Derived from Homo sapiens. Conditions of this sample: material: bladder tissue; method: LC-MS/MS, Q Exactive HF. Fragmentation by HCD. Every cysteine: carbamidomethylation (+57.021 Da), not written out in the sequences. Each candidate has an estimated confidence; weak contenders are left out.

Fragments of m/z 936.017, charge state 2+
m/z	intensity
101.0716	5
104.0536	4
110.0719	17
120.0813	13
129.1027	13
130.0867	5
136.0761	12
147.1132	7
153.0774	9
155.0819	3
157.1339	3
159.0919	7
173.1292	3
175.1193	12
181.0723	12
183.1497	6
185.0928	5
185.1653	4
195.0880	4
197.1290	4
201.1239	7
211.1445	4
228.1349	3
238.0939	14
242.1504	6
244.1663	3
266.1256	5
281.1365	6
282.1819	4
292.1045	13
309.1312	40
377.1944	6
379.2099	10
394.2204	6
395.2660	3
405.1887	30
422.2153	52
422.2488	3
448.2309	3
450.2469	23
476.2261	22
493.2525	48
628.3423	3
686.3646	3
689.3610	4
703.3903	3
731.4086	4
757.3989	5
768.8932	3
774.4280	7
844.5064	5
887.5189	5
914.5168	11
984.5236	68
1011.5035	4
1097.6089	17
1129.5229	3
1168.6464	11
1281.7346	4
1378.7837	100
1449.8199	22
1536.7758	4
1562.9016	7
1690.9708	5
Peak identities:
y16: 1378.7837
y12: 984.5236
b4: 422.2153
b5: 493.2525
b3: 309.1312
y17: 1449.8199
H immonium: 110.0719
y13: 1097.6089
b2: 238.0939
y1: 175.1193
b1: 181.0723
y14: 1168.6464
a1: 153.0774
b8: 774.4280
y18: 1562.9016
a4: 394.2204
internal PL-CO: 183.1497
a3: 281.1365
internal GAL: 242.1504
y20: 1690.9708
internal PS: 185.0928
b9: 887.5189
internal PL: 211.1445
internal LAP: 282.1819
y15: 1281.7346
b7: 703.3903
internal LAPL: 395.2660
Best candidate: [+43.0058]-HGALAPLAIPSAAAAAAAAGR (0.99)
PTMs: carbamylation on the N-terminus; Calculated monoisotopic mass: 1870.0173 Da; Explained intensity: 65%; From protein: Polypyrimidine tract-binding protein 1 (PTBP1, P26599); Organism: Homo sapiens; Precursor neutral mass: 1870.019 Da